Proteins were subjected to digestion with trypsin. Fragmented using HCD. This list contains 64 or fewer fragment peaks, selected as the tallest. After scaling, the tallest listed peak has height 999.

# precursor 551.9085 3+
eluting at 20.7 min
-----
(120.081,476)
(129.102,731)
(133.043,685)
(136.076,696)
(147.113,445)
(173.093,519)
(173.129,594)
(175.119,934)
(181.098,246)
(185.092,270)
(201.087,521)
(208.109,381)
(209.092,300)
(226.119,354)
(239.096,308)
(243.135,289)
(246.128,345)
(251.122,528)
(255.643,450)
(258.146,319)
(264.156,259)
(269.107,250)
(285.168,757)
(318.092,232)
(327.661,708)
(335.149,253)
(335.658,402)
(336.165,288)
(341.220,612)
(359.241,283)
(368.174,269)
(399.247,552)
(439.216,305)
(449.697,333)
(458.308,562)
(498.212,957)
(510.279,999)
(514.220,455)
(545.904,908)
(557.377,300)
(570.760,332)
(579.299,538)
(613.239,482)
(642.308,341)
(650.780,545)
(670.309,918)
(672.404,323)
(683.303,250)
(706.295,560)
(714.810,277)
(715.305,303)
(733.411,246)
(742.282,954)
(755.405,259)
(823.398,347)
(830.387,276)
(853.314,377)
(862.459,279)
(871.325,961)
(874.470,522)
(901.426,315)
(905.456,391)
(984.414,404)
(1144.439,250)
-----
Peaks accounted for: 133.043: imm(C(cam)), 136.076: imm(Y), 175.119: y1, 255.643: b4++, 285.168: b2, 335.149: y2, 335.658: b5++, 498.212: y3, 510.279: b4, 545.904: parent-H2O+++, 613.239: y4, 670.309: b5, 742.282: y5, 853.314: y6-H2O, 871.325: y6, 984.414: y7, 1144.439: y8
Peptide call: RQPQC(cam)LEEDYC(cam)R (99%)
Modifications: carbamidomethylation on C5 and carbamidomethylation on C11 | Molecular formula: C66H104N22O24S2 | Mass error: +0.1 ppm | Intensity explained: 39% | Residues the ladder does not order: R1-Q2, P3-Q4